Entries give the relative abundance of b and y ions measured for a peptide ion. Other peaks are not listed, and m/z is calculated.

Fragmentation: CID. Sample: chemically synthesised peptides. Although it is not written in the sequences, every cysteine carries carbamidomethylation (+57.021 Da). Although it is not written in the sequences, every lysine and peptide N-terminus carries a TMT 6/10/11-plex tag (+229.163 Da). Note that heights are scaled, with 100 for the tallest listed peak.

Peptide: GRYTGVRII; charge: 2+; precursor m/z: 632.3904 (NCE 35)
977.589;3.1 [y(8)]
863.494;6.2 [b(6)]
821.488;25.0 [y(7)]
658.425;6.2 [y(6)]
606.356;3.1 [b(3)]
566.843;100.0 [b(8)²⁺]
557.377;6.2 [y(5)]
510.301;93.8 [b(7)²⁺]
500.355;3.1 [y(4)]
489.298;65.6 [y(8)²⁺]
443.293;9.4 [b(2)]
401.287;12.5 [y(3)]

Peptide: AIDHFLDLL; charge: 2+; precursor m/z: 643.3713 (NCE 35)
1041.557;1.0 [b(7)]
926.530;2.0 [b(6)]
813.446;5.0 [b(5)]
757.424;1.0 [y(6)]
666.377;10.0 [b(4)]
620.365;2.0 [y(5)]
577.824;49.0 [b(8)²⁺]
529.318;6.0 [b(3)]
521.282;100.0 [b(7)²⁺]
463.768;7.0 [b(6)²⁺]
407.226;11.0 [b(5)²⁺]
333.692;10.0 [b(4)²⁺]

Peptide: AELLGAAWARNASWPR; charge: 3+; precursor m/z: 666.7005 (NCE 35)
1540.843;5.0 [b(13)]
1112.630;5.0 [b(9)]
1041.593;7.5 [b(8)]
957.501;2.5 [y(8)]
912.491;50.0 [b(15)²⁺]
886.464;7.5 [y(7)]
863.965;40.0 [b(14)²⁺]
855.514;100.0 [b(7)]
849.447;92.5 [y(15)²⁺]
784.477;75.0 [b(6)]
770.925;82.5 [b(13)²⁺]
730.363;35.0 [y(6)]
728.384;37.5 [y(13)²⁺]
727.409;30.0 [b(12)²⁺]
713.440;60.0 [b(5)]
691.891;7.5 [b(11)²⁺]
671.842;7.5 [y(12)²⁺]
656.418;70.0 [b(4)]
643.331;62.5 [y(11)²⁺]
634.869;52.5 [b(10)²⁺]
616.320;57.5 [y(5)]
607.812;25.0 [y(10)²⁺]
572.294;30.0 [y(9)²⁺]
545.283;30.0 [y(4)]
543.334;35.0 [b(3)]
479.254;7.5 [y(8)²⁺]
458.251;15.0 [y(3)]
443.736;7.5 [y(7)²⁺]
430.250;37.5 [b(2)]
365.685;2.5 [y(6)²⁺]
301.207;17.5 [b(1)]
273.145;15.0 [y(4)²⁺]
272.172;20.0 [y(2)]
229.629;5.0 [y(3)²⁺]